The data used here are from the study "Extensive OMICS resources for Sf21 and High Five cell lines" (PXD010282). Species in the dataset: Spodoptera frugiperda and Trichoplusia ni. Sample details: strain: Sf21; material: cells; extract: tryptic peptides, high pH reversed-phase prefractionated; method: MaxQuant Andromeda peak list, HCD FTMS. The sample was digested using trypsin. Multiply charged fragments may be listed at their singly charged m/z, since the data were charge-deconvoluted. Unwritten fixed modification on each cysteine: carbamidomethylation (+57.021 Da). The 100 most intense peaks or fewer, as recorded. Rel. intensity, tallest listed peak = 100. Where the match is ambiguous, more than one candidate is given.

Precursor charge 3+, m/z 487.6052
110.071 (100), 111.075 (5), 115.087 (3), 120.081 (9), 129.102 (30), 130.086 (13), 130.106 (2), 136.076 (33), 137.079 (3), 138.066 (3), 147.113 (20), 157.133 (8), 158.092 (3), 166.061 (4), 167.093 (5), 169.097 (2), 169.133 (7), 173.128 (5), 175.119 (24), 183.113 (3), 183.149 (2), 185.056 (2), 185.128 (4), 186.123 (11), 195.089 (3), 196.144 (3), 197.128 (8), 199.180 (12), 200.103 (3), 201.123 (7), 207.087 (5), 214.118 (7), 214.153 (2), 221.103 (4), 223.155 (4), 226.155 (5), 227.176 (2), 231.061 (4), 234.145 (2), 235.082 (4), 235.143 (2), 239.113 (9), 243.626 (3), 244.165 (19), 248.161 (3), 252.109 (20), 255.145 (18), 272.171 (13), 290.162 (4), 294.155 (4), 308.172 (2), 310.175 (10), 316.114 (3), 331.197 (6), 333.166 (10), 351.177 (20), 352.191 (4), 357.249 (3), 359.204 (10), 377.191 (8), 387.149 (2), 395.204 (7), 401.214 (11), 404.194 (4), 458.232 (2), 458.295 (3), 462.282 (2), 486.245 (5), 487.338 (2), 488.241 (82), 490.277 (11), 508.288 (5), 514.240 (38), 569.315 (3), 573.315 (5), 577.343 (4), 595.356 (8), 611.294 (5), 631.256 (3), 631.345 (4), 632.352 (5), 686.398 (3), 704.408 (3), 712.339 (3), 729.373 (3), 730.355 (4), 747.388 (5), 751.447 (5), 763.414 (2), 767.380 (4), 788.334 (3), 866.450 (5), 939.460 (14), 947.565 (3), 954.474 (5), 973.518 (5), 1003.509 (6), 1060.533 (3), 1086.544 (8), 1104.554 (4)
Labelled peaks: 147.113: y(1); 244.165: y(2); 357.249: y(3); 458.295: y(4); 595.356: y(5); 751.447: y(7); 947.565: y(9); 252.109: b(2); 351.177: b(3); 514.240: b(4); 611.294: b(5); 767.380: b(7); 866.450: b(8); 1003.509: b(9); 1104.554: b(10); 129.102: y(1)-H2O; 130.086: y(1)-NH3; 226.155: y(2)-H2O; 577.343: y(5)-H2O; 235.082: b(2)-NH3; 333.166: b(3)-H2O; 1086.544: b(10)-H2O; 486.245: a(4); 169.133: internal PV-CO; 186.123: internal NV-CO; 197.128: internal PV; 214.118: internal NV; 221.103: internal HT-H2O; 239.113: internal HT; 294.155: internal GVH; 395.204: internal GVHT; 490.277: internal PVGVH; 110.071: imm. H; 136.076: imm. Y; 111.075: imm. H iso1; 130.106: y(1)-H2O iso1; 137.079: imm. Y iso1
Peptide call: HNVYPVGVHTLPK (prob. 99%)
Intensity explained: 54%
Cleavages seen: 11 of 12
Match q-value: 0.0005
Organism: Spodoptera frugiperda
Neutral mass: 1459.794 Da